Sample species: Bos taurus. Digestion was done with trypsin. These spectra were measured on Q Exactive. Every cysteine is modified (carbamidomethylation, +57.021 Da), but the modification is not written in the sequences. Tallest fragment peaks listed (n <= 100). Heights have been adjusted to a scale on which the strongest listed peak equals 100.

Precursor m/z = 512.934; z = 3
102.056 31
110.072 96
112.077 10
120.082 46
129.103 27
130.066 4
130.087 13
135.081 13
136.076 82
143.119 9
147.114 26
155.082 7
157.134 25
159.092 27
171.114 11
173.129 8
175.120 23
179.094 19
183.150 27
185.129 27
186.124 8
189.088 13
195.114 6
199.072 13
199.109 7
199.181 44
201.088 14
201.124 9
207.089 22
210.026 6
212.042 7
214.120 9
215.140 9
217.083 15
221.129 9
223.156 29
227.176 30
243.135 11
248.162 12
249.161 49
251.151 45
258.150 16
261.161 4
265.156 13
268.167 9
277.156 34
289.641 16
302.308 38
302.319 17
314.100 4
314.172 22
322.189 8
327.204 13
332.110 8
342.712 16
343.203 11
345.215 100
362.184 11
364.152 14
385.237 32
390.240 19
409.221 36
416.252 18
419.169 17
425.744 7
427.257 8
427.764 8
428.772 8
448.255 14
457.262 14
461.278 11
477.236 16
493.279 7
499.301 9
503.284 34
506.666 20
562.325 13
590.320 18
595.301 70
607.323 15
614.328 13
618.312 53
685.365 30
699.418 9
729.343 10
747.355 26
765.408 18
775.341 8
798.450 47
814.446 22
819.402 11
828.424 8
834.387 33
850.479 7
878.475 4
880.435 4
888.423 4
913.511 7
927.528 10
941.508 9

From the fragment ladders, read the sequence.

Precursor (3+) at m/z 512.934: neutral mass 1535.780 Da.

Here is the y series, read from the C-terminus and starting from water plus a proton (19.018):
y1 147.114: +128.096 = K
y2 248.162: +101.048 = T
y3 345.215: +97.053 = P
y4 416.252: +71.037 = A
y5 503.284: +87.032 = S
y6 618.312: +115.028 = D
y7 747.355: +129.043 = E
y8 834.387: +87.032 = S
Gap between the last y ion and the whole peptide (MH+): 702.40 = residues left unassigned

Series: b; read from: N-terminus; start: a proton (1.007):
b2 277.156: +276.149 = maybe L/I + Y; order not shown
b3 390.240: +113.084 = L/I
b4 461.278: +71.038 = A
b5 590.320: +129.042 = E

Joining the ladders at b 590.320 and y 834.387: 113.09 = L/I

Sequence with mass gaps: [276.149 Da]LAELSEDSAPTK. Read L as L or I.

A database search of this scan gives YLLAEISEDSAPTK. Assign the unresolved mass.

276.149: YL, 276.147 by calculation
Total: 1535.772 Da calculated, 1535.780 Da from the precursor.

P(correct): 99%
Marked peaks: 147.114 y1 +K | 248.162 y2 +T | 345.215 y3 +P | 416.252 y4 +A | 503.284 y5 +S | 618.312 y6 +D | 747.355 y7 +E | 834.387 y8 +S | 277.156 b2 +YL | 390.240 b3 +L | 461.278 b4 +A | 590.320 b5 +E | 129.103 y1-H2O | 130.087 y1-NH3 | 327.204 y3-H2O | 729.343 y7-H2O | 249.161 a2 | 562.325 a5 | 314.100 internal SED-H2O | 314.172 internal LAE | 332.110 internal SED | 427.257 internal LLAE | 102.056 immonium E | 136.076 immonium Y